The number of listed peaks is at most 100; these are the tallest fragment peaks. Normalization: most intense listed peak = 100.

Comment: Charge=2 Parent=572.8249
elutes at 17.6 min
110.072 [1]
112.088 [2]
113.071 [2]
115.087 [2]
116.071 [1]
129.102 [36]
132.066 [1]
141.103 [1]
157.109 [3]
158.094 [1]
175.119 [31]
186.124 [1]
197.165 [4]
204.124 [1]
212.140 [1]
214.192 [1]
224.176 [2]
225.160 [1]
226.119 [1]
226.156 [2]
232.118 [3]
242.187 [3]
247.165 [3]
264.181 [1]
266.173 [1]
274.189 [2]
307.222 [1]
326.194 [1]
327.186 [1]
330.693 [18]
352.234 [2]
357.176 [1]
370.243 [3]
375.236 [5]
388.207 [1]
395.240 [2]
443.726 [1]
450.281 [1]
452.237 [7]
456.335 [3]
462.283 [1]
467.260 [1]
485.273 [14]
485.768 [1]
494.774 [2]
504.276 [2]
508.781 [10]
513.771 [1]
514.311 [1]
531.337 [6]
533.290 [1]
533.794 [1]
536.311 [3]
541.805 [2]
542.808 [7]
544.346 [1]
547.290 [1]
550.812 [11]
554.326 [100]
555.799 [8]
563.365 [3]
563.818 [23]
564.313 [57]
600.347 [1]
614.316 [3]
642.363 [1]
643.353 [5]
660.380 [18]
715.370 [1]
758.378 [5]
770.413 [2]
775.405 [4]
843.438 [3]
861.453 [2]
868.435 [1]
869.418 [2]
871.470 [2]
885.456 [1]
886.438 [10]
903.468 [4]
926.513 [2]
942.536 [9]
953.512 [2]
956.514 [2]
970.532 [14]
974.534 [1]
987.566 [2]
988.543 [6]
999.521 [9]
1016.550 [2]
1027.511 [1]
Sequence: KLQDERTVR
P(correct): 0.99
Competing matches: none in contention
Modifications: none
Monoisotopic mass: 1143.6360 Da
Intensity explained: 54%
Bond coverage: 8 of 8
Order not shown by the fragments: none
Labelled peaks: 175.119 [y1], 274.189 [y2], 375.236 [y3], 531.337 [y4], 266.173 [y4++], 660.380 [y5], 330.693 [y5++], 775.405 [y6], 388.207 [y6++], 903.468 [y7], 452.237 [y7++], 1016.550 [y8], 508.781 [y8++], 242.187 [b2], 370.243 [b3], 485.273 [b4], 614.316 [b5], 770.413 [b6], 871.470 [b7], 970.532 [b8], 485.768 [b8++], 157.109 [y1-H2O], 158.094 [y1-NH3], 514.311 [y4-NH3], 642.363 [y5-H2O], 643.353 [y5-NH3], 758.378 [y6-NH3], 885.456 [y7-H2O], 886.438 [y7-NH3], 443.726 [y7-NH3++], 999.521 [y8-NH3], 224.176 [b2-H2O], 225.160 [b2-NH3], 352.234 [b3-H2O], 467.260 [b4-H2O], 953.512 [b8-NH3], 214.192 [a2], 942.536 [a8], 563.818 [precursor-H2O++], 564.313 [precursor-NH3++], 357.176 [LQD internal], 112.088 [immonium R-NH3]

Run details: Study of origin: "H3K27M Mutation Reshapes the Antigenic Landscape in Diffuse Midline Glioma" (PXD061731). The biological material was derived from Homo sapiens. Experimental condition: strain: BT245; material: cells; genotype: H3K27M mutant (parental); health: diffuse midline glioma, H3K27-altered; treatment: untreated; medium: tumour stem medium; extract: HLA class I immunoprecipitation (W6/32). Proteolytic digestion was not part of the sample preparation. Setup: Orbitrap Exploris 480, HCD.